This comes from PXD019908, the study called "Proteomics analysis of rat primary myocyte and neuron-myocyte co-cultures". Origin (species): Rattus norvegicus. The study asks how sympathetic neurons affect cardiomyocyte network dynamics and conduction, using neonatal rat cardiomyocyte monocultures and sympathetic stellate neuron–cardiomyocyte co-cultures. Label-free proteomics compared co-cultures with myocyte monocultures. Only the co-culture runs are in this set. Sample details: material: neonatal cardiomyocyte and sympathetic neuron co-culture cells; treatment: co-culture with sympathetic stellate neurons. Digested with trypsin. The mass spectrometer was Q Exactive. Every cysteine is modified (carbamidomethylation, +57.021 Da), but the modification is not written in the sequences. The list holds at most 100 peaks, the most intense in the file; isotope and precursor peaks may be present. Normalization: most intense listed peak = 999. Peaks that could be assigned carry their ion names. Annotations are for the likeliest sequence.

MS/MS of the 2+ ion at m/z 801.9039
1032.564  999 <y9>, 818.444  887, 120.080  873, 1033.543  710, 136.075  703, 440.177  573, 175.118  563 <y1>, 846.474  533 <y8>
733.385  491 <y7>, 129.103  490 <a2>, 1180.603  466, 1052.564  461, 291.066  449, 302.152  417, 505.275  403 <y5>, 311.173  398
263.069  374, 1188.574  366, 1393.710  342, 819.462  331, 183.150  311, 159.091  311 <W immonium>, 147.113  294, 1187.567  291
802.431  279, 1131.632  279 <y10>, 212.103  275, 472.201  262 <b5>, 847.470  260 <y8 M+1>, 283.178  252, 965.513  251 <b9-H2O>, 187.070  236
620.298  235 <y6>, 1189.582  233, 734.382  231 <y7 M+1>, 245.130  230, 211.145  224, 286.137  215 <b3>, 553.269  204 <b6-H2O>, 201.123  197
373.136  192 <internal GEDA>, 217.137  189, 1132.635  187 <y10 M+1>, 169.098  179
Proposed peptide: VGEDAVWLLDSGSVR (confidence 90%)
Precursor mass error: -7.3 ppm; Share of listed intensity explained: 37%; Backbone bonds with an ion: 8 of 14; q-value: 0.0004; Source protein: Sulfhydryl oxidase (Qsox2, D3ZP13); Protein positions: 102-116; Taxon: Rattus norvegicus; Stretches of unproven order: V1-E3, D4-A5, S11-V14